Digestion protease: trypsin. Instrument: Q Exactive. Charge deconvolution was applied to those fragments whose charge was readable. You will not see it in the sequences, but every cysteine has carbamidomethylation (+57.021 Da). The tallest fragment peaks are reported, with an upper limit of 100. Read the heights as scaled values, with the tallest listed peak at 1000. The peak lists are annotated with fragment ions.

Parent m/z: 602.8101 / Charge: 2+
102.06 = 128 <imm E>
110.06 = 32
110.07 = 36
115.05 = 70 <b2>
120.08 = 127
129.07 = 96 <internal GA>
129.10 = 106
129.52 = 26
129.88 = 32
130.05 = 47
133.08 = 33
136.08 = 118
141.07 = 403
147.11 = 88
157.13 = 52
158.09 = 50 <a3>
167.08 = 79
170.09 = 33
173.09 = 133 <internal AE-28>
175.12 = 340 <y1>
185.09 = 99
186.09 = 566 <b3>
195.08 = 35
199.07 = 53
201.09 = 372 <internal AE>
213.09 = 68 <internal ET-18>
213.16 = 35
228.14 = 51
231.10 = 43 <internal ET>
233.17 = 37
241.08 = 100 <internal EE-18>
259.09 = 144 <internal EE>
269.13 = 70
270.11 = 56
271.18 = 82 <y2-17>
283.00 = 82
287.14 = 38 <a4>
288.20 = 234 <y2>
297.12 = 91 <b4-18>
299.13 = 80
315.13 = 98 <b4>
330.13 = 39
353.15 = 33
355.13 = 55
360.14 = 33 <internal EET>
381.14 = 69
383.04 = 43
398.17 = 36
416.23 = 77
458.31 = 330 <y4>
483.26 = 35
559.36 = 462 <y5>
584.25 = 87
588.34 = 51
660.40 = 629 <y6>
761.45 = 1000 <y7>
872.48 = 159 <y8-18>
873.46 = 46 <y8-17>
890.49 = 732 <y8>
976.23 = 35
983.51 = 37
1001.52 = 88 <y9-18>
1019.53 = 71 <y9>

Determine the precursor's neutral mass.
Neutral mass: 1203.606 Da; formula: (m/z − 1.00728) × 2.

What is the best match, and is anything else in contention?
GGAEETTTGILR
Probability correct: 99%
Could also be: n/a

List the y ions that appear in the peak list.
y1, y2, y4, y5, y6, y7, y8 and y9.

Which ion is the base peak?
The peak at m/z 761.45 belongs to y7, i.e. the last 7 residues (TTTGILR), charge 1+.